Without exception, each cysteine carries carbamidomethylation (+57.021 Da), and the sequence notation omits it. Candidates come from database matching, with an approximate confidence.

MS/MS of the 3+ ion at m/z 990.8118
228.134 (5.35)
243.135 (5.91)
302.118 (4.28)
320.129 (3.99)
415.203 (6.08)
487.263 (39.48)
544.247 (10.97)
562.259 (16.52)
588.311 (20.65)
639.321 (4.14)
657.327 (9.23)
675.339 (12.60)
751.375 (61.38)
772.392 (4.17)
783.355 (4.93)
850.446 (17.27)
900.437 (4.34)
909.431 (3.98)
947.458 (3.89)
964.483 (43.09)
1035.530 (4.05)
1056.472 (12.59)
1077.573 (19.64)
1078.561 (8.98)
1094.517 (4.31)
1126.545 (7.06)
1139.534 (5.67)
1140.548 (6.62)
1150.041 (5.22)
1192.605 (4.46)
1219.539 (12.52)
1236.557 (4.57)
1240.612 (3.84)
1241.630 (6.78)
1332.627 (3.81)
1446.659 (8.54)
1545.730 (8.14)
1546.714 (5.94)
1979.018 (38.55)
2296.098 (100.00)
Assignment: SMTLELPPTGVSEDCLYLNVYTPSQR (fairly high)
Mods: only the fixed ones; Theoretical neutral mass: 2969.4151 Da; Error: -0.5 ppm; Explained intensity: 69%; Backbone bonds with an ion: 10 of 25; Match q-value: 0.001; Taxon: Danio rerio; Observed mass: 2969.414 Da; Residues whose order the peaks leave open: S1-T3, L4-E5, P8-Y17, P23-R26
Interpreted peaks: internal LN (228.134) | internal LE (243.135) | b3-H2O (302.118) | b3 (320.129) | b4-H2O (415.203) | y4 (487.263) | b5-H2O (544.247) | b5 (562.259) | y5 (588.311) | b6-H2O (657.327) | b6 (675.339) | y6 (751.375) | b7 (772.392) | y7 (850.446) | y8-NH3 (947.458) | y8 (964.483) | y9 (1077.573) | y20 (2296.098)

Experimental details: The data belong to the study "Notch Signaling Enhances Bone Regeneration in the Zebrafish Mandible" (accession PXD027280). Taxonomy: Danio rerio. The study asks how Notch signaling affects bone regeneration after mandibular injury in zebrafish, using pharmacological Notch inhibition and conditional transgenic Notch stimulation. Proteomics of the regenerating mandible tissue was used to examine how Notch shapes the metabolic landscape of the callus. Enzyme used for proteolysis: trypsin. For these measurements the instrument was Q Exactive HF. Fragment peaks have been charge-reduced to 1+ wherever their charge could be determined.